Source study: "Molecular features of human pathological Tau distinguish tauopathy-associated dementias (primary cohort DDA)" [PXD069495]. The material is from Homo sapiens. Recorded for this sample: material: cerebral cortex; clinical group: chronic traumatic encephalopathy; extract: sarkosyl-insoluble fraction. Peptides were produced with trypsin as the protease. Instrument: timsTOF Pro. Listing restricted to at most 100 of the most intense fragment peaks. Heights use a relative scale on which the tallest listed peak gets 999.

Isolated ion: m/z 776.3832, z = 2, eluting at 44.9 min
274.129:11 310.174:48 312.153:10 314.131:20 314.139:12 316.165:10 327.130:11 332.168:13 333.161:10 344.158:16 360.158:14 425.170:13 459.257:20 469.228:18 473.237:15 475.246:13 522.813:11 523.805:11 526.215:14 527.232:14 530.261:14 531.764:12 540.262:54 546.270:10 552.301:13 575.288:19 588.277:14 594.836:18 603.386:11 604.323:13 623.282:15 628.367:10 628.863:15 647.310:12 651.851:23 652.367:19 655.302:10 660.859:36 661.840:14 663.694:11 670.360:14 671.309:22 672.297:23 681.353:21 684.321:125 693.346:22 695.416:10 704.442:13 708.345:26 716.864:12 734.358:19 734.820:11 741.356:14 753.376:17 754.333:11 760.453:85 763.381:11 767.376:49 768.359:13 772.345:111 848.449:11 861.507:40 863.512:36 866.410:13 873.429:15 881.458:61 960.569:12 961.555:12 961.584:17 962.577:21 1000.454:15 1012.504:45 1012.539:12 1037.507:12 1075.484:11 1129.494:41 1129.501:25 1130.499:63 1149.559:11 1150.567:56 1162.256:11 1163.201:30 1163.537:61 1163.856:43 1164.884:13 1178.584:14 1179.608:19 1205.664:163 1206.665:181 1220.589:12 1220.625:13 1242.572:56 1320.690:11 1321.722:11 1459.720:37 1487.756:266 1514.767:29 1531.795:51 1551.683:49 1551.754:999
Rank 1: AIM(ox)AHMTVEEIYK, secure, 99%
Modifications: oxidation on M3
Formula: C68H110N16O21S2
Calculated monoisotopic mass: 1550.7473 Da
Precursor mass error: +2.9 ppm
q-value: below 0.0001
Protein match: Flotillin-1 (FLOT1, O75955)
Location: 110-122
Order not shown by the fragments: A1-I2, Y12-K13
Peak annotations: 310.174 is y2; 552.301 is y4; 681.353 is y5; 881.458 is y7; 1012.504 is y8; 1149.559 is y9; 575.288 is y9²⁺; 1220.589 is y10; 684.321 is y11²⁺; 332.168 is b3; 540.262 is b5; 671.309 is b6; 772.345 is b7; 1000.454 is b9; 1129.501 is b10; 1242.572 is b11; 763.381 is y6-NH3; 708.345 is b7-CH4SO; 754.333 is b7-H2O; 1178.584 is b11-CH4SO; 767.376 is prec-H2O²⁺; 1551.754 is prec